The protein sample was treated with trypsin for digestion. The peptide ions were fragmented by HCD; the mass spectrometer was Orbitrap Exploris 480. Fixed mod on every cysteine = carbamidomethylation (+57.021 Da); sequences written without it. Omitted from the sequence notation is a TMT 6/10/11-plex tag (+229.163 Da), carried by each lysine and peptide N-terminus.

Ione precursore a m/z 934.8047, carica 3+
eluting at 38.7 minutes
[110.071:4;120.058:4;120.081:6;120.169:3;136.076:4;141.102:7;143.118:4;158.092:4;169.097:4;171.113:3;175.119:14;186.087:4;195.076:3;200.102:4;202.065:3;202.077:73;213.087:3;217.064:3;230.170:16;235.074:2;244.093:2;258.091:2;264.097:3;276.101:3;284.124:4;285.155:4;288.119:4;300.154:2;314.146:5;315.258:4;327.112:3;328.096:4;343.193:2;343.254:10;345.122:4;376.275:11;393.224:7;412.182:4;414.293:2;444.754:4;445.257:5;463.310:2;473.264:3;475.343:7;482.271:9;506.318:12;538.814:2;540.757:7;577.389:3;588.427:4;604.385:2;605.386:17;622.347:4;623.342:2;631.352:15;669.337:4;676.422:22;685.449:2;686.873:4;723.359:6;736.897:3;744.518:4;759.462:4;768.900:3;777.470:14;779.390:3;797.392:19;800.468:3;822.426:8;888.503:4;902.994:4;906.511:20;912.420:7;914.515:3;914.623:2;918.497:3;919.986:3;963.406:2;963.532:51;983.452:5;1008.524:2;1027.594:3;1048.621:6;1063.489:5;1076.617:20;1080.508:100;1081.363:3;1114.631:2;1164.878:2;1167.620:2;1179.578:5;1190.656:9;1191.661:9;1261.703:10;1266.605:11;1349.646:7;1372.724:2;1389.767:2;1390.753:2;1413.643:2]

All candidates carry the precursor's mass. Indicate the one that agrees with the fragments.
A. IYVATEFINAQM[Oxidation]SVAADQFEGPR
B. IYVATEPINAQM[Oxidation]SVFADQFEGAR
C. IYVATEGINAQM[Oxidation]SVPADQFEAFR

C
Number of matched b and y ions: 7 for A, 7 for B and 22 for C.

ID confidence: high, 99%
Peaks accounted for: y9+ = 1080.51; b7+ = 963.53; b4+ = 676.42; b8+ = 1076.62; b6+ = 906.51; y6+ = 797.39; b3+ = 605.39; cleaved tag = 230.17; b5+ = 777.47; y1+ = 175.12; b2+ = 506.32; y11+ = 1266.61; b1+ = 343.25; b10+ = 1261.70; b9+ iso1 = 1191.66; b9+ = 1190.66; y9++ = 540.76; int(PA-CO) = 141.10; y3+ = 393.22; y7+ = 912.42; y12-CH4SO+ = 1349.65; immonium F = 120.08; a8+ = 1048.62; y10+ = 1179.58; y9-NH3+ = 1063.49; y8+ = 983.45; int(NAQ) = 314.15; b5-H2O+ = 759.46; int(PADQ) = 412.18; y5+ = 669.34; int(NA) = 186.09; a1+ = 315.26; int(PAD) = 284.12; y1-NH3+ = 158.09; int(VA-CO) = 143.12; int(PA) = 169.10; immonium Y = 136.08; int(AQ) = 200.10; b6-H2O+ = 888.50; int(GIN) = 285.16; int(TEG) = 288.12; int(QM[Oxidation]) = 276.10; int(VA) = 171.11; a3+ = 577.39; int(M[Oxidation]S-H2O) = 217.06; int(M[Oxidation]S) = 235.07; int(EGI) = 300.15; b11+ = 1389.77; y12+ = 1413.64; b11-NH3+ = 1372.72; int(DQ) = 244.09